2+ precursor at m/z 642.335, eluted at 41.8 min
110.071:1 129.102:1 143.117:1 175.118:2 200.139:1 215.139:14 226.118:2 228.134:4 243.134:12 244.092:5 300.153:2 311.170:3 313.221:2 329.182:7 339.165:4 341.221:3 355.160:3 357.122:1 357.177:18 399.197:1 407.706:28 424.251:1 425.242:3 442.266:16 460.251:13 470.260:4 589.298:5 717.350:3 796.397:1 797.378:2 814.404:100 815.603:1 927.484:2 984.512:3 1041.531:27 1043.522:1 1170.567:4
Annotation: y7 at 814.404, y7(2+) at 407.706, y10 at 1041.531, b4 at 357.177, a5 at 442.266, a2 at 215.139, y4 at 460.251, b2 at 243.134, a4 at 329.182, int(EGG) at 244.092, y5 at 589.298, int(GGL) at 228.134, y11 at 1170.567, b5 at 470.260, b4-H2O at 339.165, y6 at 717.350, y9 at 984.512, int(PQE) at 355.160, int(PQ) at 226.118, y7-NH3 at 797.378, y8 at 927.484, b3 at 300.153, y1 at 175.118, y7-NH3(2+) at 399.197, y7-H2O at 796.397
Interpretation: LEGGLPQEPTSR
Certainty: very strong, 99%
Calculated monoisotopic mass: 1282.6517 Da
Share of listed intensity explained: 93%
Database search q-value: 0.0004
Protein match: Alpha-adducin (Add1, Q63028)
Position in protein: 618-629
Taxon: Rattus norvegicus
Residues whose order the peaks leave open: P9-S11

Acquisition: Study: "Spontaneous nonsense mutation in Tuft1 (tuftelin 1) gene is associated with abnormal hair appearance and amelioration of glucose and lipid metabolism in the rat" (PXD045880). Origin (species): Rattus norvegicus. Recorded for this sample: strain: BXH6 recombinant inbred; material: liver; genotype: wild type. Digest: trypsin. The instrument in this experiment was Orbitrap Exploris 480; ions were fragmented by HCD.